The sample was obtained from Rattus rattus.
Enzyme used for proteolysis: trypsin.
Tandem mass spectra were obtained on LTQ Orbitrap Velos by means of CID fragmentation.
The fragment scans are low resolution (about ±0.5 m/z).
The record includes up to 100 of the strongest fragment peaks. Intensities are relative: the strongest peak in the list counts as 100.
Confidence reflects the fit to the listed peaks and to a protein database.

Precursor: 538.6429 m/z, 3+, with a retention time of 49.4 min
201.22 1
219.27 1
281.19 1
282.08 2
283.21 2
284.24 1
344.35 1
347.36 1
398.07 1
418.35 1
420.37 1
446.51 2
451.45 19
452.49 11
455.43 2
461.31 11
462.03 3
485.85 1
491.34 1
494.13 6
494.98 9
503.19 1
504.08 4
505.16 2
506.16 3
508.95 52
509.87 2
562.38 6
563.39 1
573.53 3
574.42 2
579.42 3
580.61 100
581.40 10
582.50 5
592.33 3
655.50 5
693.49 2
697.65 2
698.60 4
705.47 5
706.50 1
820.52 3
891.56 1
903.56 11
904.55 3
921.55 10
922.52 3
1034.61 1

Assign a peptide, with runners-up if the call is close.
(+304.21)-ADTIDTIEK(+304.21) (confident, 99%)

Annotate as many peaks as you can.
- y5-H2O++, 446.51
- y1, 451.45
- b6++, 461.31
- b7-H2O++, 508.95
- b8-H2O++, 573.53
- y2, 580.61
- b3, 592.33
- y3, 693.49
- b4, 705.47
- b4 M+1, 706.50
- b5, 820.52
- b6-H2O, 903.56
- b6-H2O M+1, 904.55
- b6, 921.55
- b6 M+1, 922.52
- b7, 1034.61

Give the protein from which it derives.
Ubiquitin carboxyl-terminal hydrolase 15 (Usp15, Q9R085, Rattus norvegicus), residues 155 to 163.

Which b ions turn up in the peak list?
b3, b4, b5, b6 and b7.